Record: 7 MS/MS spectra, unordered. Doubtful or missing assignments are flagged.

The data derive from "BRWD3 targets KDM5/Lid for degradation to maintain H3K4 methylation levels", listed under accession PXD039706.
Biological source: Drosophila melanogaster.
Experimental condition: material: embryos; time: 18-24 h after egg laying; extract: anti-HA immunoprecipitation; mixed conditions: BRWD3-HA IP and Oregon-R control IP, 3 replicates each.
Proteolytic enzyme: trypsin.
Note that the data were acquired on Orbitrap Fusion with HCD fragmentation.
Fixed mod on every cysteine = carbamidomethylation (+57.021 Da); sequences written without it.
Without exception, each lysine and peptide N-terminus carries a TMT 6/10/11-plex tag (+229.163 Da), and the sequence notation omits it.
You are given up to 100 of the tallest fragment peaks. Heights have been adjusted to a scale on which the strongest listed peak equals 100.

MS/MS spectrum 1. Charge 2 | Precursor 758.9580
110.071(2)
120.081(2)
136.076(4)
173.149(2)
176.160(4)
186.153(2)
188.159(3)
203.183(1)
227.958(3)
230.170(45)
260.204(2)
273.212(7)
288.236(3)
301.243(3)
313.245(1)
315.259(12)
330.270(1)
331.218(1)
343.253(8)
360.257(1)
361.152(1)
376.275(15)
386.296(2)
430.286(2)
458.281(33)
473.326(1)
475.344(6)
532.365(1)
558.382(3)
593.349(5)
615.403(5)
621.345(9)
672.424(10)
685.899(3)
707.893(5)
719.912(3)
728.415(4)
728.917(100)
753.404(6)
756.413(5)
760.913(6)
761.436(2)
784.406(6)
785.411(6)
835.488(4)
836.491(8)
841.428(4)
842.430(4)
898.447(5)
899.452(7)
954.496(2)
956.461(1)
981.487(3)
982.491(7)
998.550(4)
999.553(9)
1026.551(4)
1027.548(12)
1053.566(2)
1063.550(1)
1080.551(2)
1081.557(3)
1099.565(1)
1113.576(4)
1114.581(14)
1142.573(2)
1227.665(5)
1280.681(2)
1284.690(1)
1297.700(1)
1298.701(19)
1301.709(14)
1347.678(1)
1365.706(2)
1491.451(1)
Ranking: unidentified
Neutral mass: 1515.901 Da

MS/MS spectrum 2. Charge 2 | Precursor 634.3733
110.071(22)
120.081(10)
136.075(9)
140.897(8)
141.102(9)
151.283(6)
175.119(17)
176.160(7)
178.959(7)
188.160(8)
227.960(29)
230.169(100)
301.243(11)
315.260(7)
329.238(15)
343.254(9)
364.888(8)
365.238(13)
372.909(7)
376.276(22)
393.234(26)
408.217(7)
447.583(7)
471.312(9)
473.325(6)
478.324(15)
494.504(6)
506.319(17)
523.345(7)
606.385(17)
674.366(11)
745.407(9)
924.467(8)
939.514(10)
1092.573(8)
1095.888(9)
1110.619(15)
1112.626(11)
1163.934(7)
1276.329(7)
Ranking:
1. VNSGSAFK (likely)
Neutral mass: 1266.732 Da
Ion assignments: whole tag at 230.169, y1 at 376.276, y2-17 at 506.319, b1 at 329.238, a1 at 301.243, b5 at 674.366, immonium F at 120.081, y7 at 939.514, b6 at 745.407, y2 at 523.345

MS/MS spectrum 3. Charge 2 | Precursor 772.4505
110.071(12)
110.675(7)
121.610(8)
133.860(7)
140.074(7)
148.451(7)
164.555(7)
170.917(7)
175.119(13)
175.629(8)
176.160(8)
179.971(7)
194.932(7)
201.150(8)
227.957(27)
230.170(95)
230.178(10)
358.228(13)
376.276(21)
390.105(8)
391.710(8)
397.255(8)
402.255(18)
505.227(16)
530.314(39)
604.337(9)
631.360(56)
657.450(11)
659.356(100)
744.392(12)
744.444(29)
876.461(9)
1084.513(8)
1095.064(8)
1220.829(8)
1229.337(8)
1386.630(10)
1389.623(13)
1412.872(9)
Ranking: unidentified
Neutral mass: 1542.886 Da

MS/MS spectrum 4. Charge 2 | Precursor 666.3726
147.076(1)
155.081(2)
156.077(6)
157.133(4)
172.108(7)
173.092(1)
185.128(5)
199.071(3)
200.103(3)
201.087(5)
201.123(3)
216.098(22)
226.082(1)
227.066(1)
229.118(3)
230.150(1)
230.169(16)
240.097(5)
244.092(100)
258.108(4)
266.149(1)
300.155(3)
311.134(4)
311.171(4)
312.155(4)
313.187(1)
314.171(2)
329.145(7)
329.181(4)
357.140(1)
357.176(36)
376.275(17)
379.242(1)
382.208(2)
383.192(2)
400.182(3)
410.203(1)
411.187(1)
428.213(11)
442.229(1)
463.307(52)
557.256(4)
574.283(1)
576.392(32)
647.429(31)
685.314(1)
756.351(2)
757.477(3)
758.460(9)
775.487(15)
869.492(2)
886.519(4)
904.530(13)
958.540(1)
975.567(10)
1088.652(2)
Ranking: unassigned
Neutral mass: 1330.731 Da

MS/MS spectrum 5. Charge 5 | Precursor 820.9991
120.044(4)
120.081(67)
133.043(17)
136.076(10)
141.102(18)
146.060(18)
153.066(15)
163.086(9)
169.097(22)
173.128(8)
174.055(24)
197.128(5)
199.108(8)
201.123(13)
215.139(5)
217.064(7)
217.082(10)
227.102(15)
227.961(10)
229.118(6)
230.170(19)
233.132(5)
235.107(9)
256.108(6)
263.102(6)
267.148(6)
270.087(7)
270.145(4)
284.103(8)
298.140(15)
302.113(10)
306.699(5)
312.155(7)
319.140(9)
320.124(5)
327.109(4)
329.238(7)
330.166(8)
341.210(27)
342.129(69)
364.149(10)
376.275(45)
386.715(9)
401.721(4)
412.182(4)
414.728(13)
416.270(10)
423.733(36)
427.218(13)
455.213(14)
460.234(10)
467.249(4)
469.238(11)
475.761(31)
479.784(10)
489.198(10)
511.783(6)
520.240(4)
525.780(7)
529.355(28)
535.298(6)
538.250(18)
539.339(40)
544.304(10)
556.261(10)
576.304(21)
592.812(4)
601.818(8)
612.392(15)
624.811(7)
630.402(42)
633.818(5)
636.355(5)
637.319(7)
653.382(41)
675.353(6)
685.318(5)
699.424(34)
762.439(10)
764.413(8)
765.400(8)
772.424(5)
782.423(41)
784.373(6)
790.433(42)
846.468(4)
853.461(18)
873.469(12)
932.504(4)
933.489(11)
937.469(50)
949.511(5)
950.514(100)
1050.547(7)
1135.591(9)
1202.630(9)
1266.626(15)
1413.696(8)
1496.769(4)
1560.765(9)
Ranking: no confident match
Neutral mass: 4099.959 Da

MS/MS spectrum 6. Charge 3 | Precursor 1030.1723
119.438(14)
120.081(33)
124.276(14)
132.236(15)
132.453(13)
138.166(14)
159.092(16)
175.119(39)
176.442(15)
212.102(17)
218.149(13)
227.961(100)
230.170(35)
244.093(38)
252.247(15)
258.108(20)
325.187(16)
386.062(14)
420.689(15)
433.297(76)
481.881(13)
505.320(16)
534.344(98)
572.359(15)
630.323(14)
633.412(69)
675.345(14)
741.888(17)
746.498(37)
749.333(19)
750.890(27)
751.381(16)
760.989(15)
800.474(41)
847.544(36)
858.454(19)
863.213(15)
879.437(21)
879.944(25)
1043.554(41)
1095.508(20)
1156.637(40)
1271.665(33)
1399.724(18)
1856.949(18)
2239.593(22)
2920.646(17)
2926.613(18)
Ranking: unidentified
Neutral mass: 3087.495 Da

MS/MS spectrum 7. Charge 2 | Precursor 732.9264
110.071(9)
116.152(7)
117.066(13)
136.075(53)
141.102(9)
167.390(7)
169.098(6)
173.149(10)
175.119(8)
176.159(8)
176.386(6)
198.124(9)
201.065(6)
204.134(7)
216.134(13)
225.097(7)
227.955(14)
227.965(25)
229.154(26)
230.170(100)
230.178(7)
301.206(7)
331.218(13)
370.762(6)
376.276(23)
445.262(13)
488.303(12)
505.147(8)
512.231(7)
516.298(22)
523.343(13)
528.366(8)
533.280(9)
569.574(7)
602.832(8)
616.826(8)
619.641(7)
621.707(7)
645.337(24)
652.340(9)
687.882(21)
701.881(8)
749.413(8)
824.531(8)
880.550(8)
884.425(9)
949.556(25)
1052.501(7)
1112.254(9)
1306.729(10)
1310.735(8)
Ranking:
1. TNAPSEIFK (likely)
Neutral mass: 1463.838 Da
Ion assignments: whole tag at 230.170, y6 at 949.556, y1 at 376.276, b3 at 516.298, b2 at 445.262, b1 at 331.218, y2 at 523.343, a3 at 488.303